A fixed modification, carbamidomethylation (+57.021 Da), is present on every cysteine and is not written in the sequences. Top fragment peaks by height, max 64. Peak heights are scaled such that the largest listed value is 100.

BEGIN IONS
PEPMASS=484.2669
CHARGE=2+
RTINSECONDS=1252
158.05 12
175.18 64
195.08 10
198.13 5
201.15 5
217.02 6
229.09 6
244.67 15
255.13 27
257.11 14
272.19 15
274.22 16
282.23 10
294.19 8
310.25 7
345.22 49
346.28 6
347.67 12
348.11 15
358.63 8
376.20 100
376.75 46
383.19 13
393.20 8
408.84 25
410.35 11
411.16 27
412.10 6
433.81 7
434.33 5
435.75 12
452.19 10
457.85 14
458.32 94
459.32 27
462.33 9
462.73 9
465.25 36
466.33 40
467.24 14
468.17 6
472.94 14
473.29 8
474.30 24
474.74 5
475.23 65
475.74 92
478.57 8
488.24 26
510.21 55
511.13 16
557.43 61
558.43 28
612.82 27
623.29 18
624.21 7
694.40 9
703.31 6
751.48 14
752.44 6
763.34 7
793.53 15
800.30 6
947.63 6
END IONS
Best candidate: TDGHVIAVR (firm)
PTMs: none; Elemental formula: C41H70N14O13; Theoretical neutral mass: 966.5247 Da; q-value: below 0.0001; Protein's organism: Prymnesium parvum; Observed mass: 966.519 Da; Order not fixed by the main ion series: G3-H4, A7-V8
Ion assignments:
* 376.20 = y7++
* 458.32 = y4
* 475.74 = p-H2O++
* 175.18 = y1
* 557.43 = y5
* 510.21 = b5
* 345.22 = y3
* 558.43 = y5 iso1
* 411.16 = b4
* 459.32 = y4 iso1
* 623.29 = b6
* 511.13 = b5 iso1
* 274.22 = y2 or b3
* 793.53 = b8
* 257.11 = y2-NH3 or b3-NH3
* 751.48 = y7
* 383.19 = a4
* 347.67 = y6++ or b7++
* 694.40 = b7 or y6
* 393.20 = b4-H2O
* 433.81 = y8++
* 624.21 = b6 iso1
* 752.44 = y7 iso1
* 217.02 = b2
* 412.10 = b4 iso1

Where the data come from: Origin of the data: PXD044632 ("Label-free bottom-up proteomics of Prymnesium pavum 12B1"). The sample material stems from Prymnesium parvum. Sample details: strain: 12B1; material: lyophilized cell pellet; extract: tryptic peptides (urea/SDS lysate). The enzyme used for digestion was trypsin. Setup: Orbitrap Fusion, CID. Fragment tolerance: 0.5 m/z.